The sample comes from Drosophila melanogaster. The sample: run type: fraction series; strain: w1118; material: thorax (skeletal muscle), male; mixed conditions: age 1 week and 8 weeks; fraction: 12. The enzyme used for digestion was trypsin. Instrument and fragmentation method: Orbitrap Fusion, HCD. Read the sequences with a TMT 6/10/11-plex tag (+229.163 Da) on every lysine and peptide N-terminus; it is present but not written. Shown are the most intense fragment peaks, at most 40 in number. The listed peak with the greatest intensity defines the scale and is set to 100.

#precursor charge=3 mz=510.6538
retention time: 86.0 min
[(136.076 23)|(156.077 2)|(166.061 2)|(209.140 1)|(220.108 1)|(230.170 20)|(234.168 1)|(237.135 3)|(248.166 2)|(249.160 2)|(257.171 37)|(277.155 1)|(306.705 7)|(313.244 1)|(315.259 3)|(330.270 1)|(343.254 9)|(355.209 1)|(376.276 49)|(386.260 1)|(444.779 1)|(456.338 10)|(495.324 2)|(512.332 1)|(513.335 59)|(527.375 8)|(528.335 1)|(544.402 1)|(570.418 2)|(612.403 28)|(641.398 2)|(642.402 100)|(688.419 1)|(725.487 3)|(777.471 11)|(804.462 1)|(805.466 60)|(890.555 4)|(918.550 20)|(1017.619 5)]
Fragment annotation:
136.076 imm(Y)
209.140 VH-CO internal
230.170 cleaved tag
237.135 VH internal
249.160 YI-CO internal
257.171 y2(2+)
277.155 YI internal
306.705 y3(2+)
315.259 a1
343.254 b1
376.276 y1
444.779 y5(2+)
456.338 b2
495.324 y2-H2O
513.335 y2
527.375 b3
612.403 y3
642.402 b4
725.487 y4
777.471 a5
805.466 b5
890.555 a6
918.550 b6
1017.619 b7
Potential peptides:
1. LLADYIVHK | 0.99
Modifications: only the fixed ones
Calculated mass: 1528.9383 Da
Precursor mass error: +0.8 ppm
Explained intensity: 95%
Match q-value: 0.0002
Protein match: Myosin 10A, isoform D (Myo10A, Q0KHU0)
Location: 1060-1068
Taxon: Drosophila melanogaster
Residues whose order the peaks leave open: none